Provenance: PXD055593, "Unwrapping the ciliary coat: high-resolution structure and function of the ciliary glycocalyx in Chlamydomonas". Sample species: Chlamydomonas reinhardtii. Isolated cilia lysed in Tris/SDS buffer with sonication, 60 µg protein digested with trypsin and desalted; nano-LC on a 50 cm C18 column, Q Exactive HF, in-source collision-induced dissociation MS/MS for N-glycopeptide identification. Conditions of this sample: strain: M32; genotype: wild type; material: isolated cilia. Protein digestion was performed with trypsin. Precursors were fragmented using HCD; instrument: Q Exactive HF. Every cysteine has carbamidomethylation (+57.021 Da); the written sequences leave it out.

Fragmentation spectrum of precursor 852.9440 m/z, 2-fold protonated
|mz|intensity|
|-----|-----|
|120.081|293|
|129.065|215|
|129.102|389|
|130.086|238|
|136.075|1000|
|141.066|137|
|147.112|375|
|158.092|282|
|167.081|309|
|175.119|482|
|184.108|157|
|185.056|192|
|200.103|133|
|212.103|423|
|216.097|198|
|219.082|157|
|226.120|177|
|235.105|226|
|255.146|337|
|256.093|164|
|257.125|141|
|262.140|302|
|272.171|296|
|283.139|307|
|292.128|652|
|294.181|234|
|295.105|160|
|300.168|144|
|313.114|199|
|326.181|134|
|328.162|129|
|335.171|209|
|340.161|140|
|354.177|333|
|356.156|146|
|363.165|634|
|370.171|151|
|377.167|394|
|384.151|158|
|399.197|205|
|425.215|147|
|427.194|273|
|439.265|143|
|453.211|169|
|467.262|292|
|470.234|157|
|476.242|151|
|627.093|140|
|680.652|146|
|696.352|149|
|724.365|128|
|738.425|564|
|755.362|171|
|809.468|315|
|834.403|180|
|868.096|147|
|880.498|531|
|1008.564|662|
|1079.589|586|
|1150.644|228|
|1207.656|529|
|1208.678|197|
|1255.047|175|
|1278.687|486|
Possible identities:
#1 ASAS(-h2o)GAAGAAGAAAPGGAALPR - 0.65
#2 AS(-h2o)ASGAAGAAGAAAPGGAALPR - 0.20
The peaks do not settle the modification site.
Matched peaks, taking the likeliest candidate:
mz,ion
141.066,b2-H2O
158.092,y1-NH3
175.119,y1
200.103,internal-GAA
212.103,b3-H2O
226.120,internal-APG
255.146,y2-NH3
257.125,internal-GAAG
272.171,y2
283.139,internal-APGG
328.162,a5
354.177,internal-PGGAA
356.156,b5
399.197,a6
427.194,b6
439.265,y4-NH3
467.262,internal-PGGAAL
738.425,y8
809.468,y9
880.498,y10
1008.564,y12
1079.589,y13
1150.644,y14
1207.656,y15
1278.687,y16